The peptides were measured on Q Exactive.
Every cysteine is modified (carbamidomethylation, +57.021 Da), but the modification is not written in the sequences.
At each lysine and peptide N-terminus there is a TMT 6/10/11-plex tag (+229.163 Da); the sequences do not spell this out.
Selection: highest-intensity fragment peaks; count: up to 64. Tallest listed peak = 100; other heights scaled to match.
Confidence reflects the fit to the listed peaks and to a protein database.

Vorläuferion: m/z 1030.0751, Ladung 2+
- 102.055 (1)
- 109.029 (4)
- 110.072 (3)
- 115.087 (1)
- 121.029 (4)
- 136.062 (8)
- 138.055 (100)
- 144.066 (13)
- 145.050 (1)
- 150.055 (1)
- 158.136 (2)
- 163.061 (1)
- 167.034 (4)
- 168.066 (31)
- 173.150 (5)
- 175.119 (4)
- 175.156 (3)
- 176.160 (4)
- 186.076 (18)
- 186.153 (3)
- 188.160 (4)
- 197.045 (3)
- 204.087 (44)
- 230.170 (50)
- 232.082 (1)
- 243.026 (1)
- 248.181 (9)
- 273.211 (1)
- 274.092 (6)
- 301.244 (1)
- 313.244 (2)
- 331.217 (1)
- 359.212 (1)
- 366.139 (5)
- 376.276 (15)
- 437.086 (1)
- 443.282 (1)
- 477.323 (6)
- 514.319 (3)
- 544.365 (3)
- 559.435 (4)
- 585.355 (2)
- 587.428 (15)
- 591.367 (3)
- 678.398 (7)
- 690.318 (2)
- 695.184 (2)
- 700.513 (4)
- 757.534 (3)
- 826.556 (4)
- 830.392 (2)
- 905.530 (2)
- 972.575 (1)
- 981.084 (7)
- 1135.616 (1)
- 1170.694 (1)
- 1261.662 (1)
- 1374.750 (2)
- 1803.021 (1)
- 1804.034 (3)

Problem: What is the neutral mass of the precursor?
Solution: Mass (neutral) 2058.136 Da, computed as (m/z − 1.00728) × 2.

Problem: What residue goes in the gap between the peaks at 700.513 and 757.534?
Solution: A gap of 57.021 fits glycine (G), residue mass 57.021.

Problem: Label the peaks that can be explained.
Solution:
  376.276 y1 +K
  477.323 y2 +T
  591.367 y3 +N
  678.398 y4 +S
  905.530 y6 +NI
  1135.616 y8 +TE
  587.428 b1 +K
  700.513 b2 +I
  757.534 b3 +G
  1261.662 y10-H3PO4
  1374.750 y11-H3PO4
  826.556 b4-H3PO4
  1170.694 b7-H3PO4
  559.435 a1
  981.084 prec-H3PO4++
  102.055 E immonium
  230.170 cleaved tag

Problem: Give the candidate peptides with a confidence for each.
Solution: KIGS[Phospho]TENISNTK
Confidence: 0.95
Runners-up: nothing close